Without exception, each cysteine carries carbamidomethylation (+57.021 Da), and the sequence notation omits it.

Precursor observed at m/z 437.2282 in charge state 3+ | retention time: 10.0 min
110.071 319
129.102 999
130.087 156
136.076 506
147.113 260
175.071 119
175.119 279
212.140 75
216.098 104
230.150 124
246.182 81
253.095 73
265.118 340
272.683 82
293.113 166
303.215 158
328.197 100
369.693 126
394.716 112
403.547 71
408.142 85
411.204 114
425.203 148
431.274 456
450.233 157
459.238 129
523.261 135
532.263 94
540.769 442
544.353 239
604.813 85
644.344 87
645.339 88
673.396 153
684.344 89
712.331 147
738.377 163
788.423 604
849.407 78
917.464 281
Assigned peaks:
y1 +R	175.119
y2 +K	303.215
y3 +Q	431.274
y4 +I	544.353
y4++	272.683
y5 +E	673.396
y6 +D	788.423
y6++	394.716
y7 +E	917.464
y7++	459.238
y8++ +Y	540.769
y9++ +K	604.813
y9+++	403.547
b2 +TK	230.150
y5-H2O++	328.197
y7-H2O++	450.233
y8-NH3++	532.263
b2-H2O	212.140
int YE-CO	265.118
int YE	293.113
int YED	408.142
imm. Y	136.076
Interpretation: TKYEDEIQKR (0.99)
Modified residues: none
Chemical formula: C56H92N16O20
Monoisotopic mass: 1308.6674 Da
Observed mass: 1308.663 Da
Stretches of unproven order: none

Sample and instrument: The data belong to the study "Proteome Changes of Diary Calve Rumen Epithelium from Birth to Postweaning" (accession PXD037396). Species of origin: Bos taurus. Conditions of this sample: strain: Holstein; material: rumen epithelium. Digest: trypsin. Instrument and fragmentation method: Q Exactive HF, HCD.